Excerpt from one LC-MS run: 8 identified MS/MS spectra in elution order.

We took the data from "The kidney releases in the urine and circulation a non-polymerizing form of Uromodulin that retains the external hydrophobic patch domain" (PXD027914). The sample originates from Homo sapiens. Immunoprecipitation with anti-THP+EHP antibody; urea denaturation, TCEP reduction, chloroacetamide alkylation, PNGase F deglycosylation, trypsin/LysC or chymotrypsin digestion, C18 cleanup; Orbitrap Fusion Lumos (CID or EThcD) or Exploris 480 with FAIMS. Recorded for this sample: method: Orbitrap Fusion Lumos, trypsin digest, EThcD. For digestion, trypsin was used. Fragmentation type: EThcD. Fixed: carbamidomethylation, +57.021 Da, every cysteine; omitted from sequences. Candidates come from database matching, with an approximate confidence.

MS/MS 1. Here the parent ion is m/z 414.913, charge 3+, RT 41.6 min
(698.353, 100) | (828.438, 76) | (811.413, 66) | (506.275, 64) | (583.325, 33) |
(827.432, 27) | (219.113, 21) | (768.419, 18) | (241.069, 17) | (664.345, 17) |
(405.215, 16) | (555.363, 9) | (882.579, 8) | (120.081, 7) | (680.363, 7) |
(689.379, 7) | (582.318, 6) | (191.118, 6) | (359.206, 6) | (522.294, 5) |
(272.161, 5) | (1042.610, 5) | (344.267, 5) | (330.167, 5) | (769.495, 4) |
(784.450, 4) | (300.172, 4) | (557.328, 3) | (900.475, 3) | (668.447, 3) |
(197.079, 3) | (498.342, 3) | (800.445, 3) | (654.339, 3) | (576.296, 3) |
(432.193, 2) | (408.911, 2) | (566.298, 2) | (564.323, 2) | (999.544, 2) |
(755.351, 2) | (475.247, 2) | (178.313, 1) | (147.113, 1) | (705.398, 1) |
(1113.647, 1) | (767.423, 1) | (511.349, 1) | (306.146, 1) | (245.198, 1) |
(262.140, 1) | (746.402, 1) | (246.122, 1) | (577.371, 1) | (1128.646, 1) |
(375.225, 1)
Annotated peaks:
147.113	y(1)+
705.398	y(6)+
475.247	z(4)+
576.296	z(5)+
689.379	z(6)+
746.402	z(7)+
900.475	z(9)+
999.544	z(10)+
564.323	z(11)++
245.198	c(2)+
344.267	c(3)+
498.342	c(5)+
555.363	c(6)+
668.447	c(7)+
769.495	c(8)+
882.579	c(9)+
1042.610	c(10)+
1113.647	c(11)+
557.328	c(11)++
1128.646	z(11)+H+
408.911	p-H2O+++
ID: VKVGPGLTLCAK (90%)
Mods: only the fixed ones
Bond coverage: 10 of 11
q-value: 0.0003
Protein: Napsin-A (NAPSA, O96009)
Protein's organism: Homo sapiens
Order not shown by the fragments: G4-P5

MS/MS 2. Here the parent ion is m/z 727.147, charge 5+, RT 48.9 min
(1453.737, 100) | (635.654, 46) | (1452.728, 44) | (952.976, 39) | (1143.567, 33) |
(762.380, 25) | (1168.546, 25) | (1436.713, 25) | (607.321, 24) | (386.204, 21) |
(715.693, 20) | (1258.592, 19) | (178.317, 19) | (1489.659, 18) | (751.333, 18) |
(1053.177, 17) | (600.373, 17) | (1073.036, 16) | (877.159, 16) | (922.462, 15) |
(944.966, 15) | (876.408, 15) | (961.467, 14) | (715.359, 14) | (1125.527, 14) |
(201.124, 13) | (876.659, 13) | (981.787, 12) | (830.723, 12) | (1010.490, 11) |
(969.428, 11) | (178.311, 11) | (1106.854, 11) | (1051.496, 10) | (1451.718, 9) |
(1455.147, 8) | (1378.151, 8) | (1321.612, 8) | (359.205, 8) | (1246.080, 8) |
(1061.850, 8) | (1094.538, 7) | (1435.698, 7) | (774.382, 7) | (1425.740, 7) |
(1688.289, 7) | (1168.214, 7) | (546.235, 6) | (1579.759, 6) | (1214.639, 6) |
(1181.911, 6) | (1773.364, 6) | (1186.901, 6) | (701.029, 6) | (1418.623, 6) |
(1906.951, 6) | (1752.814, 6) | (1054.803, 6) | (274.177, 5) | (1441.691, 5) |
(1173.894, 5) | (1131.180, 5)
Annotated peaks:
774.382	y(13)++
751.333	z(6)+
922.462	z(16)++
715.359	z(19)+++
830.723	z(22)+++
876.408	z(23)+++
1054.803	z(27)+++
600.373	c(5)+
1143.567	c(9)+
1258.592	c(10)+
1418.623	c(11)+
1489.659	c(12)+
1051.496	c(18)++
1441.691	c(25)++
961.467	c(25)+++
1010.490	c(26)+++
1053.177	c(27)+++
1125.527	c(29)+++
1168.214	c(30)+++
715.693	z(19)+++ isotope
1168.546	c(30)+++ isotope
ID: LLVQECM[Oxidation]VHDCADGKKPSSPPEELKFQCGQK (90%)
Mods: oxidation on M7
Bond coverage: 14 of 30
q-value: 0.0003
Protein: Urokinase-type plasminogen activator (PLAU, P00749)
Protein's organism: Homo sapiens
Order not shown by the fragments: L1-Q4, C6-V8, D13-K15, K16-S18, S19-K25, C28-G29

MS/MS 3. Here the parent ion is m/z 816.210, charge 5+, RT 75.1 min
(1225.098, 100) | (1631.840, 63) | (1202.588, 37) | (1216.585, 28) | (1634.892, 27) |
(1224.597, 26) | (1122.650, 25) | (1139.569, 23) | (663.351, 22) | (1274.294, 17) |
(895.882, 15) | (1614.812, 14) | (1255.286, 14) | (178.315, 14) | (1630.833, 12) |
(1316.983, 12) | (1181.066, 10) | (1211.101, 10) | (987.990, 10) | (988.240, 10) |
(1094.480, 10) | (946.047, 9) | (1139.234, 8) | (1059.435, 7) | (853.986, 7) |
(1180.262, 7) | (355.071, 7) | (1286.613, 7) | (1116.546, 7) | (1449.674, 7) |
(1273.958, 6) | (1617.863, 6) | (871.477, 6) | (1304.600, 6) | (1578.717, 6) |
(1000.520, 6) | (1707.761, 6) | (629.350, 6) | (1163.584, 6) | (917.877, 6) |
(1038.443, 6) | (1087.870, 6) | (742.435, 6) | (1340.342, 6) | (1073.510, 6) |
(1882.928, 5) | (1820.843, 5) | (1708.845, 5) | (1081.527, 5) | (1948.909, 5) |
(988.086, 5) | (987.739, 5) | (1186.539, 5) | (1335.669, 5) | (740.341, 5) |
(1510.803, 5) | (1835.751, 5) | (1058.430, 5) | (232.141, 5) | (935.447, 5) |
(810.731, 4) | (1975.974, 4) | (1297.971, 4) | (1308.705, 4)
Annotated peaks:
1038.443	y(18)++
1058.430	z(9)+
917.877	z(15)++
1094.480	z(19)++
1186.539	z(21)++
935.447	z(25)+++
1139.234	z(31)+++
1273.958	z(35)+++
871.477	b(8)+
629.350	b(12)++
663.351	c(6)+
853.986	c(16)++
946.047	c(18)++
1122.650	c(22)++
1308.705	c(25)++
1510.803	c(28)++
1059.435	z(9)+H+
1835.751	z(15)+H+
1139.569	z(31)+++ isotope
1274.294	z(35)+++ isotope
ID: LQGSM[Oxidation]LKPSSLVVVHPLAKPGADPCLYQNGGCEHICK (90%)
Mods: oxidation on M5
Bond coverage: 10 of 36
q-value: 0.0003
Protein: Pro-epidermal growth factor (EGF, P01133)
Protein's organism: Homo sapiens
Order not shown by the fragments: L1-Q2, G3-L6, K7-P8, S9-V12, V13-P16, L17-A18, P20-A22, D23-C25, L26-Q28, N29-K37

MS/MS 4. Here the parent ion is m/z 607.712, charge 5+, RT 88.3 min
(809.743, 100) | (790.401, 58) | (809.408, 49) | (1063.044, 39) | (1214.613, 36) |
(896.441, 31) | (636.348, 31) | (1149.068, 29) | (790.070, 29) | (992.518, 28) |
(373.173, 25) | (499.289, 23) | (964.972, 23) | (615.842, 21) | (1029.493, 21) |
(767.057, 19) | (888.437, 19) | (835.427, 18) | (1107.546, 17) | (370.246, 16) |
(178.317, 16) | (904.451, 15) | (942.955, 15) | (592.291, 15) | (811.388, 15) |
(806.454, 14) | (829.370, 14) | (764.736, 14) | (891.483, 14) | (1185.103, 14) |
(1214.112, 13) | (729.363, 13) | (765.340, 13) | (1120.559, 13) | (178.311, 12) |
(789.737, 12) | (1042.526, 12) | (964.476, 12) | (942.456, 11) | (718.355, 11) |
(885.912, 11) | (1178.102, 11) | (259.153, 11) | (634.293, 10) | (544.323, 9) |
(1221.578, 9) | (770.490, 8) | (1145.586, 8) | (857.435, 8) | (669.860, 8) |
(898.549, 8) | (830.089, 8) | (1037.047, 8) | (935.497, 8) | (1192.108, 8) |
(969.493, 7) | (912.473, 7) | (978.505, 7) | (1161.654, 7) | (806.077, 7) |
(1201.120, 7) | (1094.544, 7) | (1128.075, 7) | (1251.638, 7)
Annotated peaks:
669.860	y(11)++
806.077	z(20)+++
969.493	b(17)++
964.476	c(9)+
1221.578	c(11)+
857.435	c(15)++
1042.526	c(18)++
1178.102	c(21)++
1251.638	c(22)++
829.370	b(8)-NH3+
ID: SLAPYAQDTQEKLNHQLEGLTFQM[Oxidation]KK (90%)
Mods: oxidation on M24
Bond coverage: 8 of 25
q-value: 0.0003
Protein: Apolipoprotein A-IV (APOA4, P06727)
Protein's organism: Homo sapiens
Order not shown by the fragments: S1-A6, Q7-T9, Q10-E11, K12-H15, Q16-L17, G19-T21, Q23-K26

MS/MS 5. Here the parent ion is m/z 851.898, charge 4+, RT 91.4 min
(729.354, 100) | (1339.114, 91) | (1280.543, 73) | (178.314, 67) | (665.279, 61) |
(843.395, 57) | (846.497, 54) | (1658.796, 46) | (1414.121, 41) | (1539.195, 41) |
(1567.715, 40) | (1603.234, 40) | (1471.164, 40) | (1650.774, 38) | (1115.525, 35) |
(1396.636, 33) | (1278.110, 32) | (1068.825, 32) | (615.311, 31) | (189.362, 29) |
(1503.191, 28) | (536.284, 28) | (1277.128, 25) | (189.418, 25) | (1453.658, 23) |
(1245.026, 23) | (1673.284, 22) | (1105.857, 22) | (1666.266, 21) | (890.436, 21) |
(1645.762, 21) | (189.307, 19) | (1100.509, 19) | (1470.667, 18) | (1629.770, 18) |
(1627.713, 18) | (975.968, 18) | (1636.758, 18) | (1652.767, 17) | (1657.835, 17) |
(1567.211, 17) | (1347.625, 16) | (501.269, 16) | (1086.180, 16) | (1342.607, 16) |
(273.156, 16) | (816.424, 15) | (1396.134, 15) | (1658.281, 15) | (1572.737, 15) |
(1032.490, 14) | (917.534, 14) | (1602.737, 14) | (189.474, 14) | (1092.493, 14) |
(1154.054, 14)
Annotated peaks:
846.497	z(8)+
917.534	z(9)+
1032.490	z(19)++
1339.114	z(24)++
1396.134	z(25)++
1567.211	z(28)++
1602.737	z(29)++
1068.825	z(29)+++
273.156	c(3)+
501.269	c(5)+
615.311	c(6)+
729.354	c(7)+
843.395	c(8)+
1342.607	c(12)+
1627.713	c(15)+
1245.026	c(22)++
1280.543	c(23)++
1414.121	c(26)++
1470.667	c(27)++
1539.195	c(28)++
1092.493	c(30)+++
1396.636	z(25)++ isotope
1471.164	c(27)++ isotope
1567.715	z(28)++ isotope
1603.234	z(29)++ isotope
ID: SPAEVNNNPCLENNGGCSHLCFALPGLHTPK (90%)
Mods: only the fixed ones
Bond coverage: 14 of 30
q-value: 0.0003
Protein: Low-density lipoprotein receptor-related protein 2 (LRP2, P98164)
Protein's organism: Homo sapiens
Order not shown by the fragments: S1-P2, E4-V5, P9-E12, N13-G15, G16-F22, L24-G26, T29-P30

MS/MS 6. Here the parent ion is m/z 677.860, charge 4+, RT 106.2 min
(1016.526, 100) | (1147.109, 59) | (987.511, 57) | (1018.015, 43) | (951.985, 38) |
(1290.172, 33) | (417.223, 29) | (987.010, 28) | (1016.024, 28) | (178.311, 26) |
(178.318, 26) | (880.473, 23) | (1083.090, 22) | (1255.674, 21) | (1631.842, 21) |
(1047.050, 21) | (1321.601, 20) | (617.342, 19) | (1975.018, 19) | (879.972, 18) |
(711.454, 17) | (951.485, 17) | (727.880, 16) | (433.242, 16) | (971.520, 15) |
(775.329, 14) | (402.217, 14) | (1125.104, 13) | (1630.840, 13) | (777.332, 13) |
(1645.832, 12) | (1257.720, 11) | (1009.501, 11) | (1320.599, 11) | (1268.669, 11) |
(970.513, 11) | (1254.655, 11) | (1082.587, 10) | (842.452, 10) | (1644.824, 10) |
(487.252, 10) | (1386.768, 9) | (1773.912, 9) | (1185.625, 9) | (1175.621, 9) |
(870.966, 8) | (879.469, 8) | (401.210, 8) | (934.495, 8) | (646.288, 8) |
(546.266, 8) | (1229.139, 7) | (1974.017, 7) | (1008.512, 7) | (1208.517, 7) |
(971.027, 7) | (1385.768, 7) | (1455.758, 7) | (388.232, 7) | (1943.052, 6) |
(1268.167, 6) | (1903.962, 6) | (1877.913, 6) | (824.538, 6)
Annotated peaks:
433.242	y(5)+
417.223	z(5)+
546.266	z(6)+
727.880	z(13)++
934.495	z(17)++
1047.050	z(19)++
617.342	c(5)+
842.452	c(7)+
970.513	c(8)+
1255.674	c(11)+
1082.587	c(18)++
1147.109	c(19)++
1175.621	c(20)++
1254.655	c(22)++
1290.172	c(23)++
1016.526	z(10)+H+
1455.758	z(13)+H+
1083.090	c(18)++ isotope
ID: HVSLYQPQLATRPWIQDIEGASAK (90%)
Mods: none
Bond coverage: 9 of 23
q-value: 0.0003
Protein: Semaphorin-4B (SEMA4B, Q9NPR2)
Protein's organism: Homo sapiens
Order not shown by the fragments: H1-Y5, Q6-P7, L9-T11, R12-I18, A21-S22

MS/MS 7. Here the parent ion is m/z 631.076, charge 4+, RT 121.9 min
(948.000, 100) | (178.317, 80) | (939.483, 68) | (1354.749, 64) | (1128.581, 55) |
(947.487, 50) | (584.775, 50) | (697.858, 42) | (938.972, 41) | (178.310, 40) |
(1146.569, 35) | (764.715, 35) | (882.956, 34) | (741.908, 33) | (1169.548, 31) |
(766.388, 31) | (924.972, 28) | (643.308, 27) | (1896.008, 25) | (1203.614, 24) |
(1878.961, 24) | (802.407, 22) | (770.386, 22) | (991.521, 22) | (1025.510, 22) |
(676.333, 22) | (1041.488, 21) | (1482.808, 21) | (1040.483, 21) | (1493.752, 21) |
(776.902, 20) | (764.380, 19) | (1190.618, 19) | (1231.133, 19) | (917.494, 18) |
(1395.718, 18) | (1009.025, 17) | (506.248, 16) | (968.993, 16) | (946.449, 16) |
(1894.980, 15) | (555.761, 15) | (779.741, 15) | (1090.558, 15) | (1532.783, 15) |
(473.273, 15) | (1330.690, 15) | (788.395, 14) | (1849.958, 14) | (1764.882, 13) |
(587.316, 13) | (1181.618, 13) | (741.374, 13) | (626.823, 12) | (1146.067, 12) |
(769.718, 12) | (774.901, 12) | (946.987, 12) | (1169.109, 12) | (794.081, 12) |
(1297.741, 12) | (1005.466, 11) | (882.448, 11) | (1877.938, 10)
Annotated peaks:
769.718	y(19)+++
506.248	z(4)+
643.308	z(5)+
1040.483	z(8)+
584.775	z(9)++
697.858	z(11)++
766.388	z(12)++
1025.510	z(16)++
1146.067	z(19)++
764.380	z(19)+++
1203.614	b(20)++
473.273	c(5)+
587.316	c(6)+
991.521	c(9)+
1128.581	c(10)+
1354.749	c(12)+
1482.808	c(13)+
741.908	c(13)++
1009.025	c(17)++
1090.558	c(18)++
1041.488	z(8)+H+
1169.548	z(9)+H+
1395.718	z(11)+H+
1532.783	z(12)+H+
626.823	p-NH3++++
764.715	z(19)+++ isotope
ID: TLSPGNQLYHLIQNWPHYRSP (99%)
Mods: none
Bond coverage: 11 of 20
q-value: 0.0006
Protein: Peptidoglycan recognition protein 1 (PGLYRP1, O75594)
Protein's organism: Homo sapiens
Order not shown by the fragments: T1-L2, S3-G5, Q7-Y9, N14-P16, R19-S20

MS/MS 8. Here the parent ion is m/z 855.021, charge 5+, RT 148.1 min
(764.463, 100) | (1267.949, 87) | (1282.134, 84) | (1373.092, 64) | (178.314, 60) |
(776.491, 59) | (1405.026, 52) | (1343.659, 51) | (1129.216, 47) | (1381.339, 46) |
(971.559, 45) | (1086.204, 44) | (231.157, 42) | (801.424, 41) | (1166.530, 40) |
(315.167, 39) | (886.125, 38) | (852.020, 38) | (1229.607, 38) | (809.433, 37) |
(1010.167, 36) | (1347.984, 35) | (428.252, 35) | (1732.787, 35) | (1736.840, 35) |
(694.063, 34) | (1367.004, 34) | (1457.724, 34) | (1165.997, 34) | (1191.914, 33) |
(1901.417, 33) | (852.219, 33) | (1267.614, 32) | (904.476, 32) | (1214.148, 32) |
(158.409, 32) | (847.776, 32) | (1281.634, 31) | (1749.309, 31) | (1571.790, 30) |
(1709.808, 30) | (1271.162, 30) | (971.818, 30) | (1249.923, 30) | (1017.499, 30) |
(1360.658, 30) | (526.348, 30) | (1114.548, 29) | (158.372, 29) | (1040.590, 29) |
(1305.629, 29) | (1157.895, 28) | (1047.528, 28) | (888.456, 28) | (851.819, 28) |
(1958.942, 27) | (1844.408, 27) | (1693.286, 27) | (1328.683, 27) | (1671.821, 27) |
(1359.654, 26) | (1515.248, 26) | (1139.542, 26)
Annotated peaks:
904.476	y(8)+
801.424	z(7)+
888.456	z(8)+
1017.499	z(9)+
1359.654	z(12)+
1165.997	z(20)++
1373.092	z(23)++
1347.984	z(35)+++
1367.004	z(36)+++
231.157	c(2)+
526.348	c(5)+
776.491	c(7)+
764.463	c(14)++
971.559	c(17)++
809.433	c(21)+++
1271.162	c(22)++
847.776	c(22)+++
971.818	c(25)+++
1047.528	c(27)+++
1157.895	c(30)+++
1267.614	c(33)+++
1305.629	c(34)+++
1381.339	c(36)+++
1360.658	z(12)+H+
1732.787	z(15)+H+
1267.949	c(33)+++ isotope
ID: RGVPVLHLIPSPFPEVWHTMDDNEENLDESTIDNLNK (90%)
Mods: none
Bond coverage: 16 of 36
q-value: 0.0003
Protein: Glutaminyl-peptide cyclotransferase (QPCT, Q16769)
Protein's organism: Homo sapiens
Order not shown by the fragments: V3-V5, L6-H7, L8-P14, E15-W17, H18-D21, N23-E25, N26-L27, T31-D33, L35-N36